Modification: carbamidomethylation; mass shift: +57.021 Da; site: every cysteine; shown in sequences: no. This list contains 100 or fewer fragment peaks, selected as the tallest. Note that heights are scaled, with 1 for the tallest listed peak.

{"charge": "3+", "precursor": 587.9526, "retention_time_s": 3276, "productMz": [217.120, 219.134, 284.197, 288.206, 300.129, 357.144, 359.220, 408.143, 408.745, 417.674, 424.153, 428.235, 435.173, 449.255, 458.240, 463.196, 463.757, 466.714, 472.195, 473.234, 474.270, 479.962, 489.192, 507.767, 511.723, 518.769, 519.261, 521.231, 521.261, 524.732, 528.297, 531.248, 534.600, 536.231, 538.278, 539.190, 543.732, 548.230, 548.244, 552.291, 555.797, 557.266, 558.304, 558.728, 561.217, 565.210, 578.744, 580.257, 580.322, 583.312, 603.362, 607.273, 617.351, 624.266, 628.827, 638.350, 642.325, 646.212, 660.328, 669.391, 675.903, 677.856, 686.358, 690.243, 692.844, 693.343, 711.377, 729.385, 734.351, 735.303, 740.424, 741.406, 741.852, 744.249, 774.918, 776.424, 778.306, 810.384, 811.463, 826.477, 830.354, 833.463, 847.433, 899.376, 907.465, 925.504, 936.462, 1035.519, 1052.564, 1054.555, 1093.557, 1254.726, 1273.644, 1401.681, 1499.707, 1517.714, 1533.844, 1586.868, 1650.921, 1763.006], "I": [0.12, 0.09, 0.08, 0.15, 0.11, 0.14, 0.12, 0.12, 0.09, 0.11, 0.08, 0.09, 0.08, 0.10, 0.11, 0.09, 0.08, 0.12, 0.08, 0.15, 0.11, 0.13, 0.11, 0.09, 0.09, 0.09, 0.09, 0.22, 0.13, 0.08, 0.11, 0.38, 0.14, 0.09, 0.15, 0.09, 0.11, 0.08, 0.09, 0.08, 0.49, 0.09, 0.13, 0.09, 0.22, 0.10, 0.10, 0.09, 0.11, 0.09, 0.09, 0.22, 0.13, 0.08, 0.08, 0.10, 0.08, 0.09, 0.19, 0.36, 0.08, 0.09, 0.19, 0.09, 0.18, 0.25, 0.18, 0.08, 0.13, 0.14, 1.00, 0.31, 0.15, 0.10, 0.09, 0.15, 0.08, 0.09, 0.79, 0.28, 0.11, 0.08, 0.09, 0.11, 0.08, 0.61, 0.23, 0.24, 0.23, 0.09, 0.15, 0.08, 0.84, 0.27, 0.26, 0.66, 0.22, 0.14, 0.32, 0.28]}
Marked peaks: 288.206 y_2 | 300.129 internal GQN | 408.143 internal DEY | 463.196 internal YGQN | 518.769 y_9-NH3^2 | 555.797 y_10^2 | 669.391 y_5 | 692.844 y_12-H2O^2 | 693.343 y_12-NH3^2 | 740.424 y_6 | 811.463 y_7 | 925.504 y_8 | 1093.557 y_10-NH3 | 1273.644 y_11 | 1499.707 y_13-H2O | 1517.714 y_13
Best candidate: LMDEYGQNAALHMLR
Confidence in the match: 0.99
Close rivals: none in contention
PTMs: none | Elemental formula: C75H120N22O23S2 | Calculated mass: 1760.8338 Da | Share of listed intensity explained: 36% | Bonds covered: 8 of 14 | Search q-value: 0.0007 | Order not fixed by the main ion series: L1-M2, D3-E4, G6-Q7, L11-M13, L14-R15

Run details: Organism(s): Adineta vaga. Sample details: material: whole animal soluble protein extract. Digestion enzyme: trypsin. The instrument in this experiment was timsTOF Pro.